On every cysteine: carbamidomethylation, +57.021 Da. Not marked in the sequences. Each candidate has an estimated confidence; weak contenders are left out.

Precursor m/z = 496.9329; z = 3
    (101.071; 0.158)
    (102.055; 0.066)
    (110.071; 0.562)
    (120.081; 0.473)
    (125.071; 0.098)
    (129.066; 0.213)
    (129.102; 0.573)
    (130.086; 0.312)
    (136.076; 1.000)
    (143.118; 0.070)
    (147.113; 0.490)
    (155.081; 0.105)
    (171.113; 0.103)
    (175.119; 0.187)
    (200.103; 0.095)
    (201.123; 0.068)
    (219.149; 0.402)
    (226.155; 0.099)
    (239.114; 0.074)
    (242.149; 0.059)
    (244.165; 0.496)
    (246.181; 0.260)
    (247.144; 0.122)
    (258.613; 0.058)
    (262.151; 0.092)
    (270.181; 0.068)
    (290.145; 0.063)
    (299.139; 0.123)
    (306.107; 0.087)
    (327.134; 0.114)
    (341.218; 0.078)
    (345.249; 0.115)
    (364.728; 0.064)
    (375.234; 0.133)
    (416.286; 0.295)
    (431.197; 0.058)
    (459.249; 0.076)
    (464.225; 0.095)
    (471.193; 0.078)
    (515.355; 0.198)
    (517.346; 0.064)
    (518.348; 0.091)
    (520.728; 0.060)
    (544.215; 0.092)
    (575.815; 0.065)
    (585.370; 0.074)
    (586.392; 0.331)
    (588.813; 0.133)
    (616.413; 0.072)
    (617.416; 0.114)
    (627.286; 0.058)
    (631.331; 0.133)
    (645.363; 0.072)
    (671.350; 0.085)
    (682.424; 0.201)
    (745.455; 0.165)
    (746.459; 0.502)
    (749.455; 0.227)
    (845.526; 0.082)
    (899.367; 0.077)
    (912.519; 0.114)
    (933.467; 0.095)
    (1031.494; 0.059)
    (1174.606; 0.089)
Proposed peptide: (ac)-APQTHYYAVAVVK
Match confidence: very high
Elemental formula: C70H105N17O19
Theoretical neutral mass: 1487.7773 Da
Error: -0.3 ppm
Explained intensity: 49%
Backbone bonds with an ion: 10 of 12
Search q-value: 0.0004
Order taken from the database: P2-Q3, T4-H5
Explained peaks: 101.071: imm(Q), 110.071: imm(H), 129.102: y1-H2O, 130.086: y1-NH3, 136.076: imm(Y), 147.113: y1, 242.149: internal AVA, 246.181: y2, 270.181: internal VAV, 341.218: internal AVAV, 345.249: y3, 375.234: y7++, 416.286: y4, 459.249: y12+++, 464.225: internal PQTH, 515.355: y5, 575.815: y10++, 586.392: y6, 627.286: internal PQTHY, 631.331: y11-NH3++, 749.455: y7, 912.519: y8

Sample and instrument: Proteins were subjected to digestion with trypsin. Recorded on Q Exactive HF-X.